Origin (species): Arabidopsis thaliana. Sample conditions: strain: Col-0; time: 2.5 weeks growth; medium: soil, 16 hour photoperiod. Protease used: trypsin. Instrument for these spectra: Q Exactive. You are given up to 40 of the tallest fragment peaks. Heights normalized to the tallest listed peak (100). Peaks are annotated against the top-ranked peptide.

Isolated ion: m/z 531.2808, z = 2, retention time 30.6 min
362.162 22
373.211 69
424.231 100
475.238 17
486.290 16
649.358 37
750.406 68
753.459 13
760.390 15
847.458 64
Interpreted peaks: 373.211 (y3), 424.231 (y7²⁺), 486.290 (y4), 649.358 (y5), 750.406 (y6), 847.458 (y7)
Sequence: DVPTYLPEK
Confidence: firm
Calculated monoisotopic mass: 1060.5441 Da; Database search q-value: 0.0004; Measured neutral mass: 1060.547 Da; Stretches of unproven order: D1-V2, P7-K9